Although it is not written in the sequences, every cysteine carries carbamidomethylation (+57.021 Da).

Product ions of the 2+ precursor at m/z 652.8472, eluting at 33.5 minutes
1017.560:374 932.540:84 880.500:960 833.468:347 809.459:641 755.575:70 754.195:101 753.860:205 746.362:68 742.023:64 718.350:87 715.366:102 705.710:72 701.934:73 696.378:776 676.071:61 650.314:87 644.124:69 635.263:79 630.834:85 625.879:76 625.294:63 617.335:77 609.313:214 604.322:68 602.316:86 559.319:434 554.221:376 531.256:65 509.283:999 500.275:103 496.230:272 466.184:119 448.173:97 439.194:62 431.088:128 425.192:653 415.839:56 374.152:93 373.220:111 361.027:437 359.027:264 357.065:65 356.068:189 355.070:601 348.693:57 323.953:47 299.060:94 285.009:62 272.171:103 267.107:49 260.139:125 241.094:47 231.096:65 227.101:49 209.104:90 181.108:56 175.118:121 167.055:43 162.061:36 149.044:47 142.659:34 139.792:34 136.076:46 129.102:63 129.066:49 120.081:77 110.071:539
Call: TWHALHSVTPR
Match probability: 99%
Formula: C59H89N19O15; Calculated mass: 1303.6786 Da; Mass error: +1.0 ppm; Share of listed intensity explained: 56%; Bonds covered: 9 of 10; Precursor neutral mass: 1303.680 Da; Stretches of unproven order: S7-V8
Labelled peaks: y9++ at 509.283; y8 at 880.500; y6 at 696.378; b3 at 425.192; y7 at 809.459; immonium H at 110.071; y5 at 559.319; y9 at 1017.560; b4 at 496.230; b5 at 609.313; a2 at 260.139; y1 at 175.118; y3 at 373.220; y9-H2O++ at 500.275; y2 at 272.171; int HA at 209.104; y10++ at 602.316; y6++ at 348.693; int HA-CO at 181.108

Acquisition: The biological material was derived from Homo sapiens. Fragmentation was done with HCD.